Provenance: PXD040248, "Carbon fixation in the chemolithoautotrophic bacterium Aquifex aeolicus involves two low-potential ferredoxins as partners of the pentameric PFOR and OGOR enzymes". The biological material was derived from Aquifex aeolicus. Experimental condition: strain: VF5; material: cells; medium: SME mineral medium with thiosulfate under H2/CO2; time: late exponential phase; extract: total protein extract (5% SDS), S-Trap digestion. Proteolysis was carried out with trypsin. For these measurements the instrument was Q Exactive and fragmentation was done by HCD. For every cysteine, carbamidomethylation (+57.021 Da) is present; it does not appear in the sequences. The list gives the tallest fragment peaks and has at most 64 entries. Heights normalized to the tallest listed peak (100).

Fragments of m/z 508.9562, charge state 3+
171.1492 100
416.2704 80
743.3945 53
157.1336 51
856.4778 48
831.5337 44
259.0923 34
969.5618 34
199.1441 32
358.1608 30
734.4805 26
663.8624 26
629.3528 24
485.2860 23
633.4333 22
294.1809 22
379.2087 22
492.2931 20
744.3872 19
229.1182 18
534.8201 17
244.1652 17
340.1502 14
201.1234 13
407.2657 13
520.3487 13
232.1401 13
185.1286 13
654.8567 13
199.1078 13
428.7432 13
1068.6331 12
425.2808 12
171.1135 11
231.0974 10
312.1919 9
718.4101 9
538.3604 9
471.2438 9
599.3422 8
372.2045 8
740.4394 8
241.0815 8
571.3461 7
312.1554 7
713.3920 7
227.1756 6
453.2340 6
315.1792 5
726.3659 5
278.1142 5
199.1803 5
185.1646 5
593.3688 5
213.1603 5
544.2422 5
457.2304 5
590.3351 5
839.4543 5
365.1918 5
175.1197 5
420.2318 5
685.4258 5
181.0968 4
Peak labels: 175.12 -> y1 +R, 232.14 -> y2 +G, 379.21 -> y3 +F, 492.29 -> y4 +I, 629.35 -> y5 +H, 315.18 -> y5^2, 743.39 -> y6 +N, 372.20 -> y6^2, 856.48 -> y7 +L, 428.74 -> y7^2, 969.56 -> y8 +L, 485.29 -> y8^2, 1068.63 -> y9 +V, 534.82 -> y9^2, 599.34 -> y10^2 +E, 663.86 -> y11^2 +E, 713.39 -> y12^2 +V, 199.14 -> b2 +VV, 457.23 -> b4 +EE, 726.37 -> y6-17, 839.45 -> y7-17, 420.23 -> y7-17^2, 590.34 -> y10-18^2, 654.86 -> y11-18^2, 171.15 -> a2, 185.16 -> int. VL-28, 199.18 -> int. LL-28, 201.12 -> int. VE-28, 213.16 -> int. VL, 227.18 -> int. LL, 229.12 -> int. VE, 231.10 -> int. EE-28, 241.08 -> int. EE-18, 259.09 -> int. EE, 340.15 -> int. VEE-18, 358.16 -> int. VEE, 365.19 -> int. LNH, 471.24 -> int. EEVL
Rank 1: VVEEVLLNHIFGR (prob. 99%)
Elemental formula: C70H113N19O19
Calculated monoisotopic mass: 1523.8460 Da
Matched intensity: 61%
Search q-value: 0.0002
Protein: Protein translocase subunit SecA (secA, O67718)
Taxon: Aquifex aeolicus
Precursor neutral mass: 1523.847 Da
Order not fixed by the main ion series: none